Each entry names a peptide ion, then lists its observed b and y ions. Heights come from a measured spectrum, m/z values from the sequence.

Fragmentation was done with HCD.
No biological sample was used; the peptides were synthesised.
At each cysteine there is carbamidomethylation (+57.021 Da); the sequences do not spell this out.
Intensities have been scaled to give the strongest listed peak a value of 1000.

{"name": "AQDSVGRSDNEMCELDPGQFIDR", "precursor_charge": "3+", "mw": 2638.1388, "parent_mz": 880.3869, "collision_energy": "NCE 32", "ms2": {"175.119": [110, "y1"], "200.103": [90, "b2"], "290.146": [40, "y2"], "315.130": [40, "b3"], "402.162": [20, "b4"], "403.230": [30, "y3"], "416.719": [130, "y7++"], "550.298": [70, "y4"], "580.252": [50, "b11++"], "645.773": [20, "b12++"], "678.357": [30, "y5"], "714.353": [20, "b7"], "735.378": [80, "y6"], "790.309": [20, "b14++"], "832.431": [1000, "y7"], "916.412": [40, "b9"], "947.458": [140, "y8"], "1030.455": [30, "b10"], "1060.542": [80, "y9"], "1069.965": [20, "y18++"], "1159.497": [130, "b11"], "1163.015": [10, "y20++"], "1189.585": [50, "y10"], "1220.529": [40, "y21++"], "1290.538": [100, "b12"], "1349.615": [40, "y11"], "1450.569": [10, "b13"], "1579.611": [20, "b14"], "1807.722": [30, "b16"]}}

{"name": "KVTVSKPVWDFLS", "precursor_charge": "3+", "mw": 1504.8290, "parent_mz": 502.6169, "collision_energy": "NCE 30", "ms2": {"106.050": [1000, "y1"], "219.134": [170, "y2"], "228.171": [170, "b2"], "329.218": [110, "b3"], "370.737": [10, "b7++"], "420.271": [20, "b8++"], "428.287": [220, "b4"], "513.311": [170, "b9++"], "515.319": [120, "b5"], "570.824": [850, "b10++"], "643.414": [60, "b6"], "644.358": [860, "b11++"], "700.900": [150, "b12++"], "839.535": [60, "b8"], "1025.614": [30, "b9"], "1140.641": [40, "b10"], "1287.710": [20, "b11"]}}

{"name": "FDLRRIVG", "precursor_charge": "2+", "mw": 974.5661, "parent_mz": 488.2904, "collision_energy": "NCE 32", "ms2": {"175.108": [22, "y2"], "263.103": [22, "b2"], "344.698": [45, "b5++"], "357.243": [1000, "y6++"], "401.240": [22, "b6++"], "414.756": [22, "y7++"], "450.774": [22, "b7++"]}}

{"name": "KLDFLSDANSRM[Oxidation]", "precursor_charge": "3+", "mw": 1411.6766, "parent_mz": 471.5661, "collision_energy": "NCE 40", "ms2": {"166.053": [159, "y1"], "242.186": [114, "b2"], "322.154": [91, "y2"], "352.703": [23, "b6++"], "357.213": [443, "b3"], "409.186": [682, "y3"], "504.282": [1000, "b4"], "523.229": [966, "y4"], "594.266": [386, "y5"], "617.366": [273, "b5"], "704.398": [45, "b6"], "709.293": [193, "y6"], "796.325": [136, "y7"], "819.425": [239, "b7"]}}

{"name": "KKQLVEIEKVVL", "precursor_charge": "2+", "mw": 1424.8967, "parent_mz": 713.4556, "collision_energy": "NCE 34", "ms2": {"132.102": [87, "y1"], "231.170": [261, "y2"], "257.197": [304, "b2"], "385.256": [174, "b3"], "458.334": [87, "y4"], "484.792": [87, "b8++"], "498.340": [152, "b4"], "548.840": [587, "b9++"], "597.408": [326, "b5"], "598.374": [1000, "b10++"], "647.908": [391, "b11++"], "726.451": [304, "b6"], "829.503": [65, "y7"], "839.535": [326, "b7"], "968.578": [891, "b8"], "1096.672": [283, "b9"], "1195.741": [109, "b10"]}}

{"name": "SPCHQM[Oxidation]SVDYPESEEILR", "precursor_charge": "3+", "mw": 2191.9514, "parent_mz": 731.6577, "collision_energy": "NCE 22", "ms2": {"175.119": [30, "y1"], "288.203": [20, "y2"], "379.141": [20, "b6++"], "401.287": [20, "y3"], "422.657": [40, "b7++"], "472.192": [90, "b8++"], "486.753": [1000, "y8++"], "529.705": [400, "b9++"], "530.330": [40, "y4"], "568.285": [210, "y9++"], "611.237": [320, "b10++"], "625.799": [10, "y10++"], "659.372": [50, "y5"], "659.763": [60, "b11++"], "724.284": [50, "b12++"], "746.404": [130, "y6"], "757.276": [30, "b6"], "767.800": [20, "b13++"], "844.308": [20, "b7"], "875.447": [90, "y7"], "896.843": [10, "b15++"], "943.376": [30, "b8"], "972.500": [530, "y8"], "1058.403": [110, "b9"], "1135.563": [50, "y9"], "1221.466": [190, "b10"], "1250.590": [100, "y10"]}}

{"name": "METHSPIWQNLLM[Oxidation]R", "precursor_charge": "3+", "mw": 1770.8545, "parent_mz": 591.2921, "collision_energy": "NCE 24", "ms2": {"175.119": [70, "y1"], "261.090": [70, "b2"], "274.665": [30, "y4++"], "322.154": [140, "y2"], "331.686": [20, "y5++"], "342.145": [20, "b6++"], "395.716": [100, "y6++"], "398.687": [60, "b7++"], "435.238": [690, "y3"], "488.755": [250, "y7++"], "491.726": [340, "b8++"], "499.197": [20, "b4"], "548.323": [320, "y4"], "555.755": [330, "b9++"], "586.229": [110, "b5"], "612.777": [340, "b10++"], "662.365": [1000, "y5"], "669.319": [170, "b11++"], "756.393": [80, "y12++"], "790.424": [430, "y6"], "796.366": [990, "b7"], "820.914": [100, "y13++"], "976.503": [160, "y7"], "982.445": [340, "b8"], "1110.504": [110, "b9"], "1224.547": [30, "b10"]}}

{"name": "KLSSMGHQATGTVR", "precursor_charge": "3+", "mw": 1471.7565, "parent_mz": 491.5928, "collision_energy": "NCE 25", "ms2": {"175.119": [45, "y1"], "242.186": [91, "b2"], "366.704": [91, "y7++"], "371.189": [182, "b7++"], "432.257": [91, "y4"], "435.219": [500, "b8++"], "463.744": [91, "y9++"], "470.737": [318, "b9++"], "521.261": [91, "b10++"], "529.264": [45, "y10++"], "533.304": [273, "y5"], "572.780": [136, "y11++"], "604.341": [409, "y6"], "616.296": [1000, "y12++"], "672.838": [773, "y13++"], "732.400": [136, "y7"], "741.371": [136, "b7"]}}

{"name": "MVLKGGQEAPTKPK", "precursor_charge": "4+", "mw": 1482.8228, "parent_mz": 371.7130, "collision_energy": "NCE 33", "ms2": {"147.113": [120, "y1"], "231.116": [110, "b2"], "244.166": [910, "y2"], "285.684": [370, "y5++"], "321.203": [20, "y6++"], "344.200": [10, "b3"], "372.261": [230, "y3"], "473.308": [220, "y4"], "506.775": [30, "y10++"], "570.361": [1000, "y5"], "570.822": [110, "y11++"], "586.338": [20, "b6"], "627.364": [30, "y12++"], "641.398": [130, "y6"], "714.397": [30, "b7"], "770.441": [50, "y7"], "843.439": [10, "b8"], "898.499": [20, "y8"], "1012.542": [50, "y10"]}}

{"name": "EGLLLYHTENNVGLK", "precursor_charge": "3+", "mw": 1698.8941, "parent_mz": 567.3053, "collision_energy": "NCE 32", "ms2": {"147.113": [190, "y1"], "187.071": [140, "b2"], "260.197": [60, "y2"], "300.155": [70, "b3"], "317.218": [210, "y3"], "413.239": [10, "b4"], "416.287": [60, "y4"], "506.265": [1000, "y9++"], "530.330": [30, "y5"], "587.796": [670, "y10++"], "644.338": [800, "y11++"], "700.880": [400, "y12++"], "757.422": [60, "y13++"], "773.415": [170, "y7"], "785.933": [60, "y14++"], "874.463": [600, "y8"], "1011.522": [170, "y9"], "1174.585": [40, "y10"]}}

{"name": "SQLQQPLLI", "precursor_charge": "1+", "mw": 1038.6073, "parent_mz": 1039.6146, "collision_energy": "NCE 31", "ms2": {"216.098": [1000, "b2"], "245.186": [260, "y2"], "329.182": [530, "b3"], "358.270": [40, "y3"], "455.323": [620, "y4"], "457.241": [380, "b4"], "583.381": [90, "y5"], "585.299": [390, "b5"], "682.352": [60, "b6"], "795.436": [120, "b7"], "908.520": [130, "b8"]}}